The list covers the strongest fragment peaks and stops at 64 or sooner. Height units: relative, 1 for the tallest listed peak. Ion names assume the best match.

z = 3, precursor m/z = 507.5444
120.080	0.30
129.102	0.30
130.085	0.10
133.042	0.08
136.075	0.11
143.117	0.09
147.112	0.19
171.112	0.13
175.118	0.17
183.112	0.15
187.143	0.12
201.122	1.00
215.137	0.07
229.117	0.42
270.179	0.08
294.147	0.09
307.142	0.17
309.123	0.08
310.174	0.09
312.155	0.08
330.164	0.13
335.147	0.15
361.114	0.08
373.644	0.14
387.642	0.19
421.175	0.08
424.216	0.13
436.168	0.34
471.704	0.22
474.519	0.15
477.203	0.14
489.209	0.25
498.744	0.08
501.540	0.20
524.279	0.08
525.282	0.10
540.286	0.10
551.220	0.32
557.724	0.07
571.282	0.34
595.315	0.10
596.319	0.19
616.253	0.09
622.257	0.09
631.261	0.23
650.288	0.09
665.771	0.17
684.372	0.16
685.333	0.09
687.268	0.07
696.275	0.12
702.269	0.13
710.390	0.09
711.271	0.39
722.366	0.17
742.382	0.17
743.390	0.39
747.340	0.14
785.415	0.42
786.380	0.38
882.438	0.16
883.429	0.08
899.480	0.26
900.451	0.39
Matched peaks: 175.12 y1+; 335.15 y2+; 551.22 y4+; 650.29 y5+; 747.34 y6+; 557.72 y9++; 631.26 y10++; 421.18 y10+++; 711.27 y11++; 474.52 y11+++; 622.26 y10-H2O++; 702.27 y11-H2O++; 501.54 prec-H2O+++; 120.08 F immonium; 133.04 C(cam) immonium
Potential peptides:
1) VC(cam)FSIEPVSEC(cam)R, carrying a calcium ion in place of two protons (+37.947 Da) at an undetermined site (prob. 90%)

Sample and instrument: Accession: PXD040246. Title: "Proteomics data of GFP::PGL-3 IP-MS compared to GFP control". Organism: Caenorhabditis elegans. Experimental condition: material: embryos; treatment: heat stress (26 °C); extract: GFP-Trap immunoprecipitation. Enzymatic digestion was performed using trypsin. Fragment spectra were generated by HCD and measured on Orbitrap Exploris 480.